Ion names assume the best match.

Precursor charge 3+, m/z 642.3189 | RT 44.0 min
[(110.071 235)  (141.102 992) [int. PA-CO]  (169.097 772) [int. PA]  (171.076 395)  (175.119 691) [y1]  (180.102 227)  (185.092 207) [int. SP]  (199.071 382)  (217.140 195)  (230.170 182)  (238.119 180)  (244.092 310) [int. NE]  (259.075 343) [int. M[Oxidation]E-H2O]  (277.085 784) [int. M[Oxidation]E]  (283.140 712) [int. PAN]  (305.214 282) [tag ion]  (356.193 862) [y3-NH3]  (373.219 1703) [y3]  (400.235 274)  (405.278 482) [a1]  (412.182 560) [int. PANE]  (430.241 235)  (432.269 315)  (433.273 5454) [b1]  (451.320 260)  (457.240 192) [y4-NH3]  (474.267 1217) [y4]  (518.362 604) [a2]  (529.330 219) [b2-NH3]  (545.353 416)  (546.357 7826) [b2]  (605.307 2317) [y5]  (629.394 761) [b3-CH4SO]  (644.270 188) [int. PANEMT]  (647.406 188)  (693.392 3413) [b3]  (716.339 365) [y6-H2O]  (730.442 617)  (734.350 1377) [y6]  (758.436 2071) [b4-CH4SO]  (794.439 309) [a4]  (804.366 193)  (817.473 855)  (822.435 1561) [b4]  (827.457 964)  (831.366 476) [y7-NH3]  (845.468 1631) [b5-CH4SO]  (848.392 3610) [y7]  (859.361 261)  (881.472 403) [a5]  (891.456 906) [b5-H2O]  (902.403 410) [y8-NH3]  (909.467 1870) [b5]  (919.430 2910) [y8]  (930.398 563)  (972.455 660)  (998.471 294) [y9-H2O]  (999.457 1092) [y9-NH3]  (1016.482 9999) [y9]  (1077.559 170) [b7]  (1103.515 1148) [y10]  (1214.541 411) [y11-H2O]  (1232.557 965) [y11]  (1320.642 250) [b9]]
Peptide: [TMTpro]-QLM[Oxidation]ESPANEMTPTR
ID confidence: very high, 99%
Modifications: a TMTpro tag on the N-terminus and oxidation on M3
Calculated monoisotopic mass: 1923.9355 Da
Backbone bonds with an ion: 12 of 13
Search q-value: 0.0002
Organism: Rattus norvegicus
Precursor neutral mass: 1923.935 Da

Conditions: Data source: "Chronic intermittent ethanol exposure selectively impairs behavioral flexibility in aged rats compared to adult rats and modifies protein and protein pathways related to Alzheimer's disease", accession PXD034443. The sample analysed here came from Rattus norvegicus. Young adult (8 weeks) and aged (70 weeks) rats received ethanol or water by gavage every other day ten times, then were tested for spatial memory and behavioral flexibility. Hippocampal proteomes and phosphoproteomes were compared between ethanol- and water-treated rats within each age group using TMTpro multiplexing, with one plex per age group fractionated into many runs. The sample: material: hippocampus; time: young adult (8 weeks old at start); tmt mix: ethanol gavage and water gavage rats; fraction: 14. The digesting enzyme was trypsin. The instrument was Q Exactive HF.